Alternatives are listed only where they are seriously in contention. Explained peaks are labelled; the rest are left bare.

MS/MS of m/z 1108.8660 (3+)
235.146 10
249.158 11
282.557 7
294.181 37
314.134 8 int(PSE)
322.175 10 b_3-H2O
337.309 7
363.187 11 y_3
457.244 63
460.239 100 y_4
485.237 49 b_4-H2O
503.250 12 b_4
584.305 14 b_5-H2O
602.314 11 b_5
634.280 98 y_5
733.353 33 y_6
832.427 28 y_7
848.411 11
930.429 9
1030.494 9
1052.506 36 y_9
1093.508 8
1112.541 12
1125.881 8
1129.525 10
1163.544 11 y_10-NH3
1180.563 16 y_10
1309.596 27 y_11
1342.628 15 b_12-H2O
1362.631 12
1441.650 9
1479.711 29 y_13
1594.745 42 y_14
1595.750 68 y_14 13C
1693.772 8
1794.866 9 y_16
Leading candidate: EPLYVGVDDDKEVATVDGLEQGYVVC[Propionamide]PSEK
Assignment confidence: low, 40%

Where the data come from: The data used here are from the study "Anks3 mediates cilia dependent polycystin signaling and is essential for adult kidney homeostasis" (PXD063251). Derived from Mus musculus. Sample conditions: strain: Pkd1 flox/flox; Pax8rtTA; TetOCre; material: primary kidney cell culture; extract: anti-Anks3 immunoprecipitate, 75 kDa gel band. Proteolysis was carried out with trypsin. The data come from Q Exactive Plus.